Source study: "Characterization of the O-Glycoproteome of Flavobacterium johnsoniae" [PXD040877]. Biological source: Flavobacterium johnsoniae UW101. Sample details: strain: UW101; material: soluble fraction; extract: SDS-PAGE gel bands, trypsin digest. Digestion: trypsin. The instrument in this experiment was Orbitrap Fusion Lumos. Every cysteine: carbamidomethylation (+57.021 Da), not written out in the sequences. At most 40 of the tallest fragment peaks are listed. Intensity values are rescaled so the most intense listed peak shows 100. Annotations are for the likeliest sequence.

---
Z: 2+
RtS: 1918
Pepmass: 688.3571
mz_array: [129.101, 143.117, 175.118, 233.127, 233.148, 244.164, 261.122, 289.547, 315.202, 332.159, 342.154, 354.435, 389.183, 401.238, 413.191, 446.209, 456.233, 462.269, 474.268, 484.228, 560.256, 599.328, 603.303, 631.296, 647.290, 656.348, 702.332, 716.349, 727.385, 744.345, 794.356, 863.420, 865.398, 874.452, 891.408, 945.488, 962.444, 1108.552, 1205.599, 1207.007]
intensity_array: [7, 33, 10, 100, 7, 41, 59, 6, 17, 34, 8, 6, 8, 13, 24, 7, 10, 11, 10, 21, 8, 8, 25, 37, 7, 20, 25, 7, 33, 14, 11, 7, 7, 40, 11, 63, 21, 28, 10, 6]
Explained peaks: 244.164 y2+ +PK, 315.202 y3+ +A, 462.269 y4+ +F, 599.328 y5+ +H, 656.348 y6+ +G, 727.385 y7+ +A, 874.452 y8+ +F, 945.488 y9+ +A, 1108.552 y10+ +Y, 1205.599 y11+ +P, 603.303 y11++, 129.101 y1-H2O+, 143.117 a2+, 233.127 int PY-CO, 261.122 int PY, 332.159 int PYA, 342.154 int GHF, 413.191 int FAGH
Plausible peptides: {"GLPYAFAGHFAPK": 0.99}
Modifications: none; Share of listed intensity explained: 68%; Bond coverage: 10 of 12; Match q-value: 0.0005; Protein match: Luciferase-like monooxygenase (Fjoh_1983, A5FIF4); Species: Flavobacterium johnsoniae